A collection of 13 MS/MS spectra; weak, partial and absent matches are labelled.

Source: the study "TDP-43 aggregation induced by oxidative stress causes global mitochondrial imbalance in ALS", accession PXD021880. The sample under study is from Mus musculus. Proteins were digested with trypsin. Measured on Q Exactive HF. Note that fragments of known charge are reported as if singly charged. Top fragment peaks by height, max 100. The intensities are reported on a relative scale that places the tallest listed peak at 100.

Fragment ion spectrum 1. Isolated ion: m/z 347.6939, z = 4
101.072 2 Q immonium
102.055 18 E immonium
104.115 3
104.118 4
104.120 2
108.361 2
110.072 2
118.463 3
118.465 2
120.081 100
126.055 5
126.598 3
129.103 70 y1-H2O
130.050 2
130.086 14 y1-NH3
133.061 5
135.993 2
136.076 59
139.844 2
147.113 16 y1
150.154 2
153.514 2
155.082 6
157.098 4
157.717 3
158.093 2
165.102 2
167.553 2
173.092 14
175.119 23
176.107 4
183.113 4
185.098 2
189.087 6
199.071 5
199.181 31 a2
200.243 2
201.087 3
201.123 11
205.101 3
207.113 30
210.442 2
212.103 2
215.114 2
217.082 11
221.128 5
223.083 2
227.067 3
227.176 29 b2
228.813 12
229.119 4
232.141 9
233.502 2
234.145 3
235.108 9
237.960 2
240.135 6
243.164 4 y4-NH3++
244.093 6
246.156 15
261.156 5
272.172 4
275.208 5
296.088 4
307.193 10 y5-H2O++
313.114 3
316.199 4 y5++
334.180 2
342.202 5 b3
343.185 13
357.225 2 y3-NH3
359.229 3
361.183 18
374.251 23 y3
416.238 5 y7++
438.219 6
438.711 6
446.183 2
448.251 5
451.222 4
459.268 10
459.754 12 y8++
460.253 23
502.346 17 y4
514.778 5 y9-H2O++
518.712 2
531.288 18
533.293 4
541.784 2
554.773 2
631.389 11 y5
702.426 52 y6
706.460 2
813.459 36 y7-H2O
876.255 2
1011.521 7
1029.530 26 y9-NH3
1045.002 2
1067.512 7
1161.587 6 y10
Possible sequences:
- ILDQSEAEKARK (firm, 99%)

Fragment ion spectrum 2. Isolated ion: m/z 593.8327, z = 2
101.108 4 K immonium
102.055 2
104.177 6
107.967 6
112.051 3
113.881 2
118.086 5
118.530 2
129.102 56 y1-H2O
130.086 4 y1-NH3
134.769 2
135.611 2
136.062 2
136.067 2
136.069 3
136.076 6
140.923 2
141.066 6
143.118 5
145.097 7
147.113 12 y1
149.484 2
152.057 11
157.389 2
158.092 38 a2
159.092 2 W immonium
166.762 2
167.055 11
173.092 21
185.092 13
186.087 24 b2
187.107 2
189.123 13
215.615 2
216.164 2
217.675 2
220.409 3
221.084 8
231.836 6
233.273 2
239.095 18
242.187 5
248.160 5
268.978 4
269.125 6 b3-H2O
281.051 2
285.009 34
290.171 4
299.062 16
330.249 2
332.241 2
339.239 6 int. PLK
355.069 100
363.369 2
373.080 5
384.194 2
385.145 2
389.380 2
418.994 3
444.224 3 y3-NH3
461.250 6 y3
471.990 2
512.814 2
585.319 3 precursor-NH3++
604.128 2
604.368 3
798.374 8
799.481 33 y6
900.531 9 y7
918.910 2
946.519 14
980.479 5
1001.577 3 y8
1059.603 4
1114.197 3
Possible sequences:
- NATTPLKQWK (firm, 99%)

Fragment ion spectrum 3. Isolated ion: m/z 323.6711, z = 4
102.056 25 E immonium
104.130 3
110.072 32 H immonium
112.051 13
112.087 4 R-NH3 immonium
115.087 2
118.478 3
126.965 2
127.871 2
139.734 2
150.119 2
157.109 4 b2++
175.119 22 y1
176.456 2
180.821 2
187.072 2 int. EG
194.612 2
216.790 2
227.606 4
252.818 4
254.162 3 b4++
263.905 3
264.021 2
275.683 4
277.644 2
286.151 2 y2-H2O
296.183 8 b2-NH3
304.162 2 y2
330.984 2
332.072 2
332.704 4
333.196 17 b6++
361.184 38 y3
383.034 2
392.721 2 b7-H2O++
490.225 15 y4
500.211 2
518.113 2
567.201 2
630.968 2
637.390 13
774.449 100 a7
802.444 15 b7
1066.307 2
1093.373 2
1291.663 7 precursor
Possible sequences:
- RRPPASHEGER (firm, 99%)

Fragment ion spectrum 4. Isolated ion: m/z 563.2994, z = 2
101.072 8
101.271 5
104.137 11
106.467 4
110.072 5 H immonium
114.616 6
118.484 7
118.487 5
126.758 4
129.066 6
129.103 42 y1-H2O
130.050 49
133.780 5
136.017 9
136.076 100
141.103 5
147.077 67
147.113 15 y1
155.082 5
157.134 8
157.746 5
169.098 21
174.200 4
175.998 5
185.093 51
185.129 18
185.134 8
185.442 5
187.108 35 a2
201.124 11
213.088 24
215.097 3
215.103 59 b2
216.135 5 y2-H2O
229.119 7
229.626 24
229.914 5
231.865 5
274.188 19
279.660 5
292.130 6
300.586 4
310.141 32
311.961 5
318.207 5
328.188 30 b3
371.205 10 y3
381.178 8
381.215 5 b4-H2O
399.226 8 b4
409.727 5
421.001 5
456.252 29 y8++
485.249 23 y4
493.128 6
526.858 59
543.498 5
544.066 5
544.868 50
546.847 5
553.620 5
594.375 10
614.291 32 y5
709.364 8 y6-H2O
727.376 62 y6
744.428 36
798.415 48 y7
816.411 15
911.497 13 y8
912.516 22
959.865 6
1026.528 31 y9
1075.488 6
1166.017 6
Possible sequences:
- VDLALENHSK (firm, 99%)

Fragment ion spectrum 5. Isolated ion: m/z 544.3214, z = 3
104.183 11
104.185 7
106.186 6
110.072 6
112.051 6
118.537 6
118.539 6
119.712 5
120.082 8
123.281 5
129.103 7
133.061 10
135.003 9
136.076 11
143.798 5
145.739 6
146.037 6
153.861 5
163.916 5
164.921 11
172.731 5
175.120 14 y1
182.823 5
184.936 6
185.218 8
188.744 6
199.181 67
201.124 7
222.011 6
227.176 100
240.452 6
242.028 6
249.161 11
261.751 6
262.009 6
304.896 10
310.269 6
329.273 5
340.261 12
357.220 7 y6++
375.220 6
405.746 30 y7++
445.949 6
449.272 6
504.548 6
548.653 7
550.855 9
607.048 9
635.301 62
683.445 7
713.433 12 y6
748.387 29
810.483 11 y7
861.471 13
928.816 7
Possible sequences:
- AATPPGVARPTRAPLR (tentative, 60%)

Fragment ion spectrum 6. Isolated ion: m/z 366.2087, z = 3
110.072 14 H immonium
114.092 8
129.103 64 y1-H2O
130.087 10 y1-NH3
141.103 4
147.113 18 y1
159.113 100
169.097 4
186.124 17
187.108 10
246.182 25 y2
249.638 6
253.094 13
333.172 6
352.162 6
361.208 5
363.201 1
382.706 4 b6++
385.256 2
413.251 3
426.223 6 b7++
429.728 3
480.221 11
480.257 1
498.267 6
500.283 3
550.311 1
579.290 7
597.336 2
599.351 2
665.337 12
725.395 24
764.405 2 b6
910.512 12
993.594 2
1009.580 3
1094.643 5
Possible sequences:
- LEVEHRSVK (fair, 65%)
- LRSEIDHVK (speculative, 15%)
Another sequence also explains some of the peaks.

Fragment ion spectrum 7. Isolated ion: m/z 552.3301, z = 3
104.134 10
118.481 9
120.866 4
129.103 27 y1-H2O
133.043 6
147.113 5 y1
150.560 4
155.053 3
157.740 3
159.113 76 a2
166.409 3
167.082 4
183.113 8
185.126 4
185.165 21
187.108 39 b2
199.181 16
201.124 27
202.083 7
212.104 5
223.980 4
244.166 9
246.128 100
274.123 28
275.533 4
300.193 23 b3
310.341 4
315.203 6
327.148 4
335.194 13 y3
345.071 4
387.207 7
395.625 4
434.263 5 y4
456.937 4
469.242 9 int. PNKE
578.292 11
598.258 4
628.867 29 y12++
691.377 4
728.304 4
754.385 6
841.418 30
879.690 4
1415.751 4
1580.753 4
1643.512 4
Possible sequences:
- SVLVPNKEAALVVTSK (good, 90%)

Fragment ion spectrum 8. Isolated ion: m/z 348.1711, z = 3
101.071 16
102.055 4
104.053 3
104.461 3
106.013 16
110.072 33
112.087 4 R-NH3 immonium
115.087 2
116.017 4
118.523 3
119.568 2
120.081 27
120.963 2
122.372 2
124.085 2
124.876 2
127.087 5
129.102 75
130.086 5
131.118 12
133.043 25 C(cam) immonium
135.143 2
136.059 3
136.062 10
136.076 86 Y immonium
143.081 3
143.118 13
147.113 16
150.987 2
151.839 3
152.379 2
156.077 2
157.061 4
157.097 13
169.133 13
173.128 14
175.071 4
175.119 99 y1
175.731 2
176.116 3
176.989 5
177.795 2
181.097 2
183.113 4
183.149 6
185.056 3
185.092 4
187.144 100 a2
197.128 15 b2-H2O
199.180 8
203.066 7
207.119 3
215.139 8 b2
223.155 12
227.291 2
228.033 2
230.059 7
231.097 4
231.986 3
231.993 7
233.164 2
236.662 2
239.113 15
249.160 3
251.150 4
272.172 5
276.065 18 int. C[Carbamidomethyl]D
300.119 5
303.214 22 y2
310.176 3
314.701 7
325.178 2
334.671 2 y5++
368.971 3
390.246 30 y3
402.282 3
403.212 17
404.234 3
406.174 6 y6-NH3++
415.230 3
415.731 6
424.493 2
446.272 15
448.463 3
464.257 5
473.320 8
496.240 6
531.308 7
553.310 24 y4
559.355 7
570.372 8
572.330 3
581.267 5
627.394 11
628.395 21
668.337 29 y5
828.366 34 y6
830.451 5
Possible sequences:
- TLC[Carbamidomethyl]DYSKR (firm, 99%)

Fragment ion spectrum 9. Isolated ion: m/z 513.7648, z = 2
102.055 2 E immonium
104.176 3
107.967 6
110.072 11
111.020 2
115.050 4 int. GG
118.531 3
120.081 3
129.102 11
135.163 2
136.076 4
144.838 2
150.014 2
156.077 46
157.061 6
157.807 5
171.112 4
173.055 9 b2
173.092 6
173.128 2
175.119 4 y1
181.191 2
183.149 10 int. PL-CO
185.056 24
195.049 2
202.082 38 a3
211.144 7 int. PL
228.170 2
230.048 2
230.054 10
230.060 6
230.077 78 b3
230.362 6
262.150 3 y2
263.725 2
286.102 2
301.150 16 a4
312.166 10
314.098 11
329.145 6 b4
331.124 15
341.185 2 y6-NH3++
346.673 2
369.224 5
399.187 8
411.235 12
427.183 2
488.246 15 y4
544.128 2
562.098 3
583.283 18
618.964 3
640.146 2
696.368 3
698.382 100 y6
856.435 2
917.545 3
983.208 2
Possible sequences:
- DGGVPLPESR (firm, 99%)

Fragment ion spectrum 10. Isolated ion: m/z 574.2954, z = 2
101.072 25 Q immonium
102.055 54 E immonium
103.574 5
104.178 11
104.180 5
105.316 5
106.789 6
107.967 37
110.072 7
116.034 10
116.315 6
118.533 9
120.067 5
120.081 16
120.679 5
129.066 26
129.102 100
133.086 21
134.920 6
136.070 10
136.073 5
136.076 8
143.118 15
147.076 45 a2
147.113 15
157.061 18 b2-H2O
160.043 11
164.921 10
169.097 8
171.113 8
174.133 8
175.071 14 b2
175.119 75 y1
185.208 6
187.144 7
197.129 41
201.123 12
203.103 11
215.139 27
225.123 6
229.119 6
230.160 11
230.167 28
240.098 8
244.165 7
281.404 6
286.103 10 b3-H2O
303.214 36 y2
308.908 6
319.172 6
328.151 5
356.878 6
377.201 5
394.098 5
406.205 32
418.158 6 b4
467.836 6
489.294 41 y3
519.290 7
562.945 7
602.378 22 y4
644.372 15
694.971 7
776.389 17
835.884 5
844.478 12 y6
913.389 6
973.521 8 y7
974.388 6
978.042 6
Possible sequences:
- SSENQIWKR (firm, 99%)

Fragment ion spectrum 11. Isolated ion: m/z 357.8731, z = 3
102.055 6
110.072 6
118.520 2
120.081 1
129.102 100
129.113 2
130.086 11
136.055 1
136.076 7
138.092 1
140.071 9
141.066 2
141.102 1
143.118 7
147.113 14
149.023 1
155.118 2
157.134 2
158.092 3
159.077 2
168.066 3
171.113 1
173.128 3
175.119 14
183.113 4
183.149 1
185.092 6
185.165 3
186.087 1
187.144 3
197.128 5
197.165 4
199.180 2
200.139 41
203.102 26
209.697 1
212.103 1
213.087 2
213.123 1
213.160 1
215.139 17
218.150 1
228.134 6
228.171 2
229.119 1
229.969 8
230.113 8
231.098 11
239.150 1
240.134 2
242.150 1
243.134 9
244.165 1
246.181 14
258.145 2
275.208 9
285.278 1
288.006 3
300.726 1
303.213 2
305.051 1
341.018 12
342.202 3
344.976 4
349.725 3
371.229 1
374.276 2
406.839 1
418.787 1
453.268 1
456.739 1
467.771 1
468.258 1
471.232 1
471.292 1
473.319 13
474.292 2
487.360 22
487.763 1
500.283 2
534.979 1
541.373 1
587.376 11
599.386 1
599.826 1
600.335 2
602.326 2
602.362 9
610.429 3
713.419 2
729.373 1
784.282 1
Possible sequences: no confident match

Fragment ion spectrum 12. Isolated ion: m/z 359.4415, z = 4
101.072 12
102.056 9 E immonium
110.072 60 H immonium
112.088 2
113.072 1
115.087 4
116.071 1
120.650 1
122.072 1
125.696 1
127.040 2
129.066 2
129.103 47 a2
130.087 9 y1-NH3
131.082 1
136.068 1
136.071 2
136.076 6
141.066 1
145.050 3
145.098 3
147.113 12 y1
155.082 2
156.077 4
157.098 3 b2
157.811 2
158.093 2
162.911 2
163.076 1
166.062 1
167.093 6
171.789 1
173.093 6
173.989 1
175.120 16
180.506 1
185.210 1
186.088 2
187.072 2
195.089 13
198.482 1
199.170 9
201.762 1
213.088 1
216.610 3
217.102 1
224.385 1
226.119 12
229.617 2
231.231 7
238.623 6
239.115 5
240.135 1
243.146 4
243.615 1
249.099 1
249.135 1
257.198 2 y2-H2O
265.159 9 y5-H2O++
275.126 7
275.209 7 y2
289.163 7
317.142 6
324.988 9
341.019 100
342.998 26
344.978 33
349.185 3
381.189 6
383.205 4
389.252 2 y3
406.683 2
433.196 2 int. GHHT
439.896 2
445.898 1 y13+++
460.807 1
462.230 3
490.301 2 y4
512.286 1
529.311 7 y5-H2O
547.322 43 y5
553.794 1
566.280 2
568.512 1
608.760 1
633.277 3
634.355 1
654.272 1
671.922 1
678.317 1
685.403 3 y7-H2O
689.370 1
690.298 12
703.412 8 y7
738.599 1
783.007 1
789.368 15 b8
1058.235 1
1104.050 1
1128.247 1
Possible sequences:
- VGHHTAEGVGTNKK (firm, 99%)

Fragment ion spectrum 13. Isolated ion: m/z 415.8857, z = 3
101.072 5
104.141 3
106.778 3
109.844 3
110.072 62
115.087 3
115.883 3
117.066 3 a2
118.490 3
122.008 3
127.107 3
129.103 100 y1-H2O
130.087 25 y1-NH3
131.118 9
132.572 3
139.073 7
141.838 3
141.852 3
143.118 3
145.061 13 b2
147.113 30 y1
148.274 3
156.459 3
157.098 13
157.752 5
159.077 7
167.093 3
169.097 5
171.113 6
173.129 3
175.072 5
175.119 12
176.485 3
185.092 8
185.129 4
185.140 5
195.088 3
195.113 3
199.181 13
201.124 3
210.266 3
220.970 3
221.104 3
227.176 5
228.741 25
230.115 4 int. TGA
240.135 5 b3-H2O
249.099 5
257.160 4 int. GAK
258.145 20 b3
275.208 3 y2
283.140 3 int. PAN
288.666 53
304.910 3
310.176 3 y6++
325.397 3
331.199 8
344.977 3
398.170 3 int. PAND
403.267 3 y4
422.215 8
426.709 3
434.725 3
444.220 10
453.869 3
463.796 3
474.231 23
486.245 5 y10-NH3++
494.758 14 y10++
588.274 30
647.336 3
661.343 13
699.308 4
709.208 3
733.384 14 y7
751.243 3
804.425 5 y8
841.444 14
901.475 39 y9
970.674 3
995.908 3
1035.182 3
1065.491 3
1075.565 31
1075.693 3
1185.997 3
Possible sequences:
- SGLSPANDTGAKK (firm, 99%)